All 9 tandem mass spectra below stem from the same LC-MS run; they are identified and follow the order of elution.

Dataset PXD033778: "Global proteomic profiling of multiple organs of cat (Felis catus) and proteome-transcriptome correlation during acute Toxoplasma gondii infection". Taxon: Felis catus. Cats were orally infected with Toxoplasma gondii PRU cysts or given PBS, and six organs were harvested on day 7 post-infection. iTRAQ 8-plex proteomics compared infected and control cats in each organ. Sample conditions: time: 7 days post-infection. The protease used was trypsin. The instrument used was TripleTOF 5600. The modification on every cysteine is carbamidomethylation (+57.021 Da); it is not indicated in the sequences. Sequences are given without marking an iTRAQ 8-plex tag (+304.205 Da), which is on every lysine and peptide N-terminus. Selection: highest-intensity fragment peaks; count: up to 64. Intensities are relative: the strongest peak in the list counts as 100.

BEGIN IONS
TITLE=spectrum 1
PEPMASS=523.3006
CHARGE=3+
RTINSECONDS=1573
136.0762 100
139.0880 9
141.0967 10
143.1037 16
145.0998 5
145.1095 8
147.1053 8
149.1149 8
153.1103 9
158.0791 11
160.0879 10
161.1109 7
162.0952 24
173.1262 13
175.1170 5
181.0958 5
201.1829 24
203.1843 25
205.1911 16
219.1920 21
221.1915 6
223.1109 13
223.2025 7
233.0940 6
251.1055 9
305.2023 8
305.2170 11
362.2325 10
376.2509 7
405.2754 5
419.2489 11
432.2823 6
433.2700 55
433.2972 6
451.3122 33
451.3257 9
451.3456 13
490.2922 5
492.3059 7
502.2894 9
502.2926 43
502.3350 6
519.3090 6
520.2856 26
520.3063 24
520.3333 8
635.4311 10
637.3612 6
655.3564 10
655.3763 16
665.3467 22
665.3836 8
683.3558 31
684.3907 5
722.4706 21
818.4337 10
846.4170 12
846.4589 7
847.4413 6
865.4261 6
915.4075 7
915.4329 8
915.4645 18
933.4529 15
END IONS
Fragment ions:
Imm-Y	136.0762
b1	433.2700
b2-H2O	502.2926
y1	451.3122
b3	683.3558
b2	520.3063
b3-H2O	665.3467
y4	722.4706
b5-H2O	915.4645
a3	655.3763
b5	933.4529
b4	846.4170
y3	635.4311
a2	492.3059
a1	405.2754
Ranking:
#1 QSYYSIAK - firm
Molecular formula: C58[13C]14H114N16[15N]2O20
Protein: TATA-binding protein interacting (TIP20) domain-containing protein (CAND1, A0ABI7XIP5)
Residues: 794-801

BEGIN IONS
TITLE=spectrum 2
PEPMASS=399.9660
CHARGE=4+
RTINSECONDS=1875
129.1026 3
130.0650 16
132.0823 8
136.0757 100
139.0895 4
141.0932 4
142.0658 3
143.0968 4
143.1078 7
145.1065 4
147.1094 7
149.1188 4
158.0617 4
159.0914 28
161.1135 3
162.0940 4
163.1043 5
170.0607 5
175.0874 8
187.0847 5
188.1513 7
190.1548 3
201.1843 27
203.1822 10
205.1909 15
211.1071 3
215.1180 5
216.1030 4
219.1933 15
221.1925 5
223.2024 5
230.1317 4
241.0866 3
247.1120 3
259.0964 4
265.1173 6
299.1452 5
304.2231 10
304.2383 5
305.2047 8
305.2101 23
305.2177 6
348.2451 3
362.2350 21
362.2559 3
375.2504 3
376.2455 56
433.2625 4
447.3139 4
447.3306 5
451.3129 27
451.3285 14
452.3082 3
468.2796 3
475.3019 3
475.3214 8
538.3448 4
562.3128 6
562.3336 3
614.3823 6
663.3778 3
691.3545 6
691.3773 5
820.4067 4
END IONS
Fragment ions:
Imm-Y	136.0757
b1	376.2455
Imm-W	159.0914
y1	451.3129
cleaved tag	305.2101
y2	614.3823
b3	691.3773
b4	820.4067
a3	663.3778
b2	562.3336
Ranking:
#1 AWEEYYK - firm
Molecular formula: C62[13C]14H109N15[15N]2O20

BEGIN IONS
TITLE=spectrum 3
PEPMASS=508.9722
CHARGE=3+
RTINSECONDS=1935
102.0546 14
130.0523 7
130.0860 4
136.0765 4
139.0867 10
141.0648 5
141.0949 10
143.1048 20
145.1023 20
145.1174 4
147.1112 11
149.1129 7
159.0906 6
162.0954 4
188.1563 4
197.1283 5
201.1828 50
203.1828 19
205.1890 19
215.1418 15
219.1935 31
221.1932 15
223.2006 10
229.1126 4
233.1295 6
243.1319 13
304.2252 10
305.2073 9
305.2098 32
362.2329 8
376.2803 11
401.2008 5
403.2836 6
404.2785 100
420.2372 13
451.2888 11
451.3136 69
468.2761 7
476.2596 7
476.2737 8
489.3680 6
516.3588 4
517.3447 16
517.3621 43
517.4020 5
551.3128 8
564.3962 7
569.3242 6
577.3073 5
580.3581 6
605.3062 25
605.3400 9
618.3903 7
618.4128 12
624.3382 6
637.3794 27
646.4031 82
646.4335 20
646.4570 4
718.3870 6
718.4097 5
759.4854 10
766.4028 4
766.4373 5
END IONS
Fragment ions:
b1	404.2785
b3	646.4031
y1	451.3136
b2	517.3621
cleaved tag	305.2098
y3	637.3794
Imm-E	102.0546
a3	618.4128
a1	376.2803
b4	759.4854
a2	489.3680
y2	580.3581
Ranking:
#1 VLELEGEK - firm
Molecular formula: C54[13C]14H117N15[15N]2O21
Protein: COP9 signalosome complex subunit 2 (COPS2, A0ABI7YCT4)
Residues: 57-64

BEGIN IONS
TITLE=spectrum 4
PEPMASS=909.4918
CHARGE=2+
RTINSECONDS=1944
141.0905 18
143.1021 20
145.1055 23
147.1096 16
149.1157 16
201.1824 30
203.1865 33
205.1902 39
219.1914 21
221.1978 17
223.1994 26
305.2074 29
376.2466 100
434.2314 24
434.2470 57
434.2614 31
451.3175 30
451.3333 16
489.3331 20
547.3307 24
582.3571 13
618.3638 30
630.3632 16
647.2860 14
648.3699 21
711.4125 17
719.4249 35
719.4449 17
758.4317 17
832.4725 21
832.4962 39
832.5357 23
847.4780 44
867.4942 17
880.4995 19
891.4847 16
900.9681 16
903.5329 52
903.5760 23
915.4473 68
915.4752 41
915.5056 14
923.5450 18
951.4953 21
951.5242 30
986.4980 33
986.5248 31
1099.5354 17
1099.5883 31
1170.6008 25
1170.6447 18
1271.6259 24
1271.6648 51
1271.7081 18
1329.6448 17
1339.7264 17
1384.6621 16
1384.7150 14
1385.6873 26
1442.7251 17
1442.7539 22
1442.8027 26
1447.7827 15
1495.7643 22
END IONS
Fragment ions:
b1	376.2466
b5	847.4780
b4	719.4249
y1	451.3175
b2	489.3331
y8	1329.6448
y3	711.4125
y9	1442.7251
y6	1099.5354
parent-NH3 2+	900.9681
y2	582.3571
Ranking:
#1 ALETQMEEMK - good
Molecular formula: C63[13C]14H132N18[15N]2O25S2
Protein: Myosin heavy chain 11 (MYH11, A0ABI7XLU1)
Residues: 1543-1552

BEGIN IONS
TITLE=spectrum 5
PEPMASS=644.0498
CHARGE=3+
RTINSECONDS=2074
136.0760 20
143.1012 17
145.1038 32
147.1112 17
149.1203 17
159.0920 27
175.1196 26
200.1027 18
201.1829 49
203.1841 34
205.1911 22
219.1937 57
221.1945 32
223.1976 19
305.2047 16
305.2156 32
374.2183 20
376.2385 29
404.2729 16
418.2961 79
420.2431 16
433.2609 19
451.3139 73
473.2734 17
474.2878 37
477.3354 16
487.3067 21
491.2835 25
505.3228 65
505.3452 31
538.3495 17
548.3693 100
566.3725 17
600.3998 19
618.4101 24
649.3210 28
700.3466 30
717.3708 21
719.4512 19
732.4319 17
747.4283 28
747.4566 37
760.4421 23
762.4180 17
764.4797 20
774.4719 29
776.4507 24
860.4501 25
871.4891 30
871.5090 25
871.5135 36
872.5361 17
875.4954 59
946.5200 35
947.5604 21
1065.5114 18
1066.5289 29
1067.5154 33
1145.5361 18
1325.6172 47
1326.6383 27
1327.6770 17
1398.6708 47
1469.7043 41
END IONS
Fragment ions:
y2	548.3693
b1	418.2961
y1	451.3139
b2	505.3228
b4	747.4566
y5	871.5135
y4	774.4719
b3	618.4101
b3-H2O	600.3998
a2	477.3354
Ranking:
#1 LSLEQALPPEPK - firm
Molecular formula: C74[13C]14H148N20[15N]2O25
Protein: UBX domain-containing protein (FAF1, A0ABI7YLA8)
Residues: 555-566

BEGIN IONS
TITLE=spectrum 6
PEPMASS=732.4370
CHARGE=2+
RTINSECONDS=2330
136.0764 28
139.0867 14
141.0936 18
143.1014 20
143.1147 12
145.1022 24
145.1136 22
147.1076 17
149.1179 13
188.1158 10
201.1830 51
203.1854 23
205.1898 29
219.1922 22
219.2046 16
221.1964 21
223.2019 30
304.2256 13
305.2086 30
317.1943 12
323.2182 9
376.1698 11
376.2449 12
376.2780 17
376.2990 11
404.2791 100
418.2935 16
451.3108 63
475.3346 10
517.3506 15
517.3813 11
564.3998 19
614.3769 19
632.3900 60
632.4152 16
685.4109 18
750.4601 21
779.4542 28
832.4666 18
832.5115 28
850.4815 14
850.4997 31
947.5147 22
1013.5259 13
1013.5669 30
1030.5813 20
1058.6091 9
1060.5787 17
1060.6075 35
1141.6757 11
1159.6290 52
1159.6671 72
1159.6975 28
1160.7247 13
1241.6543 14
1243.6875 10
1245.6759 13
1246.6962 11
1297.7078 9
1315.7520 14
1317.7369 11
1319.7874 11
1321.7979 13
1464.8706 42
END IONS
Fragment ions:
b1	404.2791
y1	451.3108
b3	632.3900
y6	1060.6075
b5	850.4997
cleaved tag	305.2086
b6	1013.5669
b4	779.4542
Imm-Y	136.0764
y5	947.5147
y2	614.3769
y3	685.4109
Ranking:
#1 VLDFAYK - firm
Molecular formula: C56[13C]14H110N14[15N]2O17
Protein: Malic enzyme (ME3, A0ABI7YKI8)
Residues: 650-656

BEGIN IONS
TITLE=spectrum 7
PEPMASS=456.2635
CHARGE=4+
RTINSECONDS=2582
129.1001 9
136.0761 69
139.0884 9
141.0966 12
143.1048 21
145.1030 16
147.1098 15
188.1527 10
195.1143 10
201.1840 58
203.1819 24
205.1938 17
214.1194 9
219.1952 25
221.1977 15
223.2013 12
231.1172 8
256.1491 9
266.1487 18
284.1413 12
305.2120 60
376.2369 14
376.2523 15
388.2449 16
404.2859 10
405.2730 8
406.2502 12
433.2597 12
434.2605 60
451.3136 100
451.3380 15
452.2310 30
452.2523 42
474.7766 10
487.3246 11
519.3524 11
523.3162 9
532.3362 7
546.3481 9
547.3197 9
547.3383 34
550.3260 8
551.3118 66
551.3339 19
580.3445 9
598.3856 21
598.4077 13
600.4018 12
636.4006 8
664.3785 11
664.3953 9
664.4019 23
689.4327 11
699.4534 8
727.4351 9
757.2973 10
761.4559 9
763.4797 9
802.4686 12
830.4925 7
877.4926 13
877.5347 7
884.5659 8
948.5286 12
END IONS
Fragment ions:
y1	451.3136
cleaved tag	305.2120
b1	434.2605
b2	547.3383
y5-H2O	877.4926
a2	519.3524
y3	727.4351
Ranking:
#1 ELPWPPAFEK - good
Molecular formula: C74[13C]14H132N18[15N]2O21
Protein: Dipeptidyl aminopeptidase III (P3H1, A0ABI8ASH2)
Residues: 458-467

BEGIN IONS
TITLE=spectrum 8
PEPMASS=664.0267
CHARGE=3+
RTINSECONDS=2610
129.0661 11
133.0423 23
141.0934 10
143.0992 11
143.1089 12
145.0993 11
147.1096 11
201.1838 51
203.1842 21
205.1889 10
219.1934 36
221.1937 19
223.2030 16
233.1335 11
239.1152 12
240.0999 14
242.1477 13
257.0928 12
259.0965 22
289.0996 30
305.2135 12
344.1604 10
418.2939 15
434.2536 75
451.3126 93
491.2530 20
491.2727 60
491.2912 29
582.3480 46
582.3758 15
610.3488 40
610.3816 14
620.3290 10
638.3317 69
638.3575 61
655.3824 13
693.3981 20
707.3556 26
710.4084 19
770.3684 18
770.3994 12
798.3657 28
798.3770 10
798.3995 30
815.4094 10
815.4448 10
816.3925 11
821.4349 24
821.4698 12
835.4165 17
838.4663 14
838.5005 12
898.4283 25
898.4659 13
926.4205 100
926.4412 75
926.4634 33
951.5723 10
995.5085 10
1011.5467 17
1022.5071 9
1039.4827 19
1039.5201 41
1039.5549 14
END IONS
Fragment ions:
y1	451.3126
b5	926.4412
b1	434.2536
b3	638.3575
b2	491.2727
y2	582.3480
b6	1039.5201
a3	610.3488
y4-NH3	821.4349
Imm-C(cam)	133.0423
y3-NH3	693.3981
y3	710.4084
y4	838.4663
y10-NH3 2+	770.3994
cleaved tag	305.2135
b3-H2O	620.3290
b4	798.3770
y5	951.5723
b6-NH3	1022.5071
Ranking:
#1 EGFCQLLQQMK - firm
Molecular formula: C73[13C]14H144N22[15N]2O24S2
Protein: phosphatidylinositol-3,4,5-trisphosphate 5-phosphatase (INPP5D, A0ABI8A194)
Residues: 381-391

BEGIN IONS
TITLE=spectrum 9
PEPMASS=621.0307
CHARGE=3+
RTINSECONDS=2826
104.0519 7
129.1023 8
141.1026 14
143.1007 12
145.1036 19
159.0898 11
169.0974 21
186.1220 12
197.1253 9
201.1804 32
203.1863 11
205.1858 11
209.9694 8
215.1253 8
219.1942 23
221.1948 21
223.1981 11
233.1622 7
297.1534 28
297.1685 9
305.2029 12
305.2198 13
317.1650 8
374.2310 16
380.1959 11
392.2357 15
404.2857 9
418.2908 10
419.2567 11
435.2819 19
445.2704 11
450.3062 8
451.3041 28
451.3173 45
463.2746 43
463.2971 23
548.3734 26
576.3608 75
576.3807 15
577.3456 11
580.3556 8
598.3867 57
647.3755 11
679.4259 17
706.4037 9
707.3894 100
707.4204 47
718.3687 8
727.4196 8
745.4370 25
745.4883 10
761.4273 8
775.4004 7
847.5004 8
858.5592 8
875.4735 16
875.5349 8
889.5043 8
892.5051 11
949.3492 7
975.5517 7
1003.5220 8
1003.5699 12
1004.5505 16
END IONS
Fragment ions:
b3	576.3608
y2	598.3867
b4	707.4204
y1	451.3173
b2	463.2746
internal PAQ	297.1534
a3	548.3734
a2	435.2819
b7	1003.5699
b2-H2O	445.2704
Imm-M	104.0519
Ranking:
#1 SALMPAQLFFK - firm
Molecular formula: C74[13C]14H141N19[15N]2O20S
Protein: Phosphatidylinositol 3-kinase catalytic subunit type 3 (PIK3C3, A0ABI7XNF5)
Residues: 614-624